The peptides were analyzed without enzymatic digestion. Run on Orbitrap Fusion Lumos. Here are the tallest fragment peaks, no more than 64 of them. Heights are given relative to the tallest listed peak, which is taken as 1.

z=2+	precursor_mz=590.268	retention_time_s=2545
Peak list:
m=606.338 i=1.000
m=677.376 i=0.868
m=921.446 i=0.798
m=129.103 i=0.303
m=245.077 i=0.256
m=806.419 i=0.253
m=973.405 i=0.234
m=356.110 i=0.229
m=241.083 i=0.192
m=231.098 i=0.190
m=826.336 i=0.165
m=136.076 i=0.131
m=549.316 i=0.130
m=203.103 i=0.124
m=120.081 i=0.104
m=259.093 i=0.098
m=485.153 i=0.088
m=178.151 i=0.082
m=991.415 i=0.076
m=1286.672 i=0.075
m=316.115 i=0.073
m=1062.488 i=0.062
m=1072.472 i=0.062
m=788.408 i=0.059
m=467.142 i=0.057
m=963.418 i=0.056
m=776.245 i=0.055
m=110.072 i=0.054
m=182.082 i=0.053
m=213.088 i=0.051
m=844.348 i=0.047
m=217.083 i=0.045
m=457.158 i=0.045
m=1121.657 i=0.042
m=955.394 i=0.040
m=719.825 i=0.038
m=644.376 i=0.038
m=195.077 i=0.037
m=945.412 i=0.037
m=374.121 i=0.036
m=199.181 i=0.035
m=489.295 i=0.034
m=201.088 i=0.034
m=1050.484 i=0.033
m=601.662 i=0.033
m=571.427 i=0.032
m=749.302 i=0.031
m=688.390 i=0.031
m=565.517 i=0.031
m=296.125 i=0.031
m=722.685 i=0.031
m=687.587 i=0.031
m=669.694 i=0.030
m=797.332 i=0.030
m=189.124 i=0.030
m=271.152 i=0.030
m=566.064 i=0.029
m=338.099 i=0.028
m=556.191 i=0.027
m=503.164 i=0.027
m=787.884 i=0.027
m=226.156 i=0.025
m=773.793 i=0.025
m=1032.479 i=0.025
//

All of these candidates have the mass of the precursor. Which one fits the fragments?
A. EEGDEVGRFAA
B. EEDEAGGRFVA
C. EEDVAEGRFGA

B
How many b and y ions does each candidate match? 4 for A, 12 for B and 5 for C.

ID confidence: 99%
Peak identities:
- 606.338: y6
- 677.376: y7
- 921.446: y9
- 245.077: int(ED)
- 806.419: y8
- 973.405: b9-H2O
- 356.110: b3-H2O
- 241.083: b2-H2O
- 231.098: a2
- 826.336: b8-H2O
- 549.316: y5
- 120.081: Imm-F
- 259.093: b2
- 485.153: b4-H2O
- 991.415: b9
- 316.115: int(DEA)
- 1072.472: b10-H2O
- 788.408: y8-H2O
- 963.418: a9
- 844.348: b8
- 217.083: int(ED-CO)
- 374.121: b3
- 201.088: int(EA)
- 1050.484: y10
- 189.124: y2
- 271.152: int(GGR)
- 556.191: b5-H2O
- 503.164: b4
- 1032.479: y10-H2O